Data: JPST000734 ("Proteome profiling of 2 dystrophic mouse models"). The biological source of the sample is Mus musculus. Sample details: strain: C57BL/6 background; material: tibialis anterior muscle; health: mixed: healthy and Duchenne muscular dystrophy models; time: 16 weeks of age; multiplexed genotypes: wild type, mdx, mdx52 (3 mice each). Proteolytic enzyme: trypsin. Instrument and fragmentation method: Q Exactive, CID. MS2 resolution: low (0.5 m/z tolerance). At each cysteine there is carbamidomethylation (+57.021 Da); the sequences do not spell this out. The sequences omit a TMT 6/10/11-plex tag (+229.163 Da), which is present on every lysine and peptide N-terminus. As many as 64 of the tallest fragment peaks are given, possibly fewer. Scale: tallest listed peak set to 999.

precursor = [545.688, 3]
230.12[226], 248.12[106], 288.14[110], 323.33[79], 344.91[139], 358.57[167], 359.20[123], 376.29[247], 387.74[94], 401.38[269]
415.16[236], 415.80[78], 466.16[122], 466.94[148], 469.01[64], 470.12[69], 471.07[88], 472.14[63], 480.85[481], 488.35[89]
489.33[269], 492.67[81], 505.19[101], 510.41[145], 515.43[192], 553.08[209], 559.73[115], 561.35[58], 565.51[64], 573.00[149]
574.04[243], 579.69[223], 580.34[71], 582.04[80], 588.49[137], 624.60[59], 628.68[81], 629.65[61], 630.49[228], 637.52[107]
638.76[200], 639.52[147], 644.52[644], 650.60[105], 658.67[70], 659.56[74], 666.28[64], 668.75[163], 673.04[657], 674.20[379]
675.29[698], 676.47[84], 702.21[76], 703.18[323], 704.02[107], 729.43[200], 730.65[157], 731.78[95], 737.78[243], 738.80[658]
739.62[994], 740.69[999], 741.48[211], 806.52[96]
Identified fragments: y1 at 376.29 | b4^2 at 480.85 | y2 at 489.33 | b6^2 at 574.04 | y3 at 588.49 | y4 at 675.29 | y4 13C at 676.47 | y5 at 806.52
Hits: {"EKIMSVIK": 0.99}
Theoretical neutral mass: 1634.0409 Da | Share of listed intensity explained: 17% | Bond coverage: 5 of 7 | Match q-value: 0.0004 | Protein match: Sarcoplasmic/endoplasmic reticulum calcium ATPase 1 (Atp2a1, Q8R429) | Species: Mus musculus | Observed mass: 1634.042 Da | Residues the ladder does not order: E1-I3